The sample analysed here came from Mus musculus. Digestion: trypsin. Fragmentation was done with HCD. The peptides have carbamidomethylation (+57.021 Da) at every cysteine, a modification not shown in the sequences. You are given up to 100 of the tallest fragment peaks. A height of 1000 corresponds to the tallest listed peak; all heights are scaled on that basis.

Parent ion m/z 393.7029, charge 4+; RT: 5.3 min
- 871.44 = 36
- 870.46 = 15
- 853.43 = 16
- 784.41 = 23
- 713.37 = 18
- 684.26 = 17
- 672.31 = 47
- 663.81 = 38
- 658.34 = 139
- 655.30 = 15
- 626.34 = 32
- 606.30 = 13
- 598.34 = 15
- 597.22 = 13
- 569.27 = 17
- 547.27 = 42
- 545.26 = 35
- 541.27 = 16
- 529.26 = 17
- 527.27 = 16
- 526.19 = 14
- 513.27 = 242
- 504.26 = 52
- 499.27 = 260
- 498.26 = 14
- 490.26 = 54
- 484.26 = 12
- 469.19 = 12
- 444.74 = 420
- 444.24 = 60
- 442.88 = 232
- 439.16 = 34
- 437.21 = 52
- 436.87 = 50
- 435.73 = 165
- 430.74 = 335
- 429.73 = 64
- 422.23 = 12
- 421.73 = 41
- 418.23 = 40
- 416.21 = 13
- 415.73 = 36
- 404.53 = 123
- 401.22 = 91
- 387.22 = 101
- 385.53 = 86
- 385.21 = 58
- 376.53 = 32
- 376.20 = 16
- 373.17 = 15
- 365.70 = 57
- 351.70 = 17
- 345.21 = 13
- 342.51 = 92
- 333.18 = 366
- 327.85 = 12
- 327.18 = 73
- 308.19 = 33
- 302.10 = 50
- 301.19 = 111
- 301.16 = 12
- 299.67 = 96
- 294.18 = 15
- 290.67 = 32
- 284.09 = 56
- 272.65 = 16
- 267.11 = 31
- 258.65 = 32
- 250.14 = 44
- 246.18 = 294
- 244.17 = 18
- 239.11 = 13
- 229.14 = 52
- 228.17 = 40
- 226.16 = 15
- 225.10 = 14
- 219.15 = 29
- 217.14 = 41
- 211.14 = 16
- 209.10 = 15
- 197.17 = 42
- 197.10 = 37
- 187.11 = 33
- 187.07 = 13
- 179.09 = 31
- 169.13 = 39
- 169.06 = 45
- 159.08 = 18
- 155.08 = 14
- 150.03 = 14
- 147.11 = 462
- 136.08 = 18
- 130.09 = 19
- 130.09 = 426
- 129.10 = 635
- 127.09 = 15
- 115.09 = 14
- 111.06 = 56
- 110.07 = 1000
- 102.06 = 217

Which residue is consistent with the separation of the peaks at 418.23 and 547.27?
That is a gap of 129.04, so it matches glutamate (E) (residue mass 129.04).

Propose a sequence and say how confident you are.
1) GSRRSVSASHEGDVK - 99%

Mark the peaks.
102.06 = imm E | 110.07 = imm H | 129.10 = y1-H2O | 130.09 = y1-NH3 | 147.11 = y1 | 159.08 = internal SA | 169.06 = internal EG-H2O | 187.07 = internal EG | 187.11 = internal SV | 197.10 = internal SH-CO | 225.10 = internal SH | 228.17 = y2-H2O | 229.14 = b4^2 | 239.11 = internal HE-CO | 246.18 = y2 | 267.11 = internal HE | 272.65 = b5^2 | 284.09 = internal EGD-H2O | 301.16 = b3 | 302.10 = internal EGD | 342.51 = b10^3 | 365.70 = b7^2 | 385.53 = b11^3 | 401.22 = b8^2 | 404.53 = b12^3 | 418.23 = y4 | 435.73 = b9-H2O^2 | 439.16 = internal HEGD | 442.88 = b13^3 | 444.74 = b9^2 | 504.26 = b10-H2O^2 | 513.27 = b10^2 | 527.27 = b5-NH3 | 529.26 = y5-H2O | 547.27 = y5 | 569.27 = b11-NH3^2 | 606.30 = b12^2 | 626.34 = b6-NH3 | 655.30 = b13-NH3^2 | 663.81 = b13^2 | 713.37 = b7-NH3 | 784.41 = b8-NH3 | 870.46 = b9-H2O | 871.44 = b9-NH3

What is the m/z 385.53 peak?
Peak at m/z 385.53, assigned b11^3: the first 11 residues (GSRRSVSASHE), charge 3+.

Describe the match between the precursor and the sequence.
A theoretical m/z of 393.7026 puts the error at +0.8 ppm.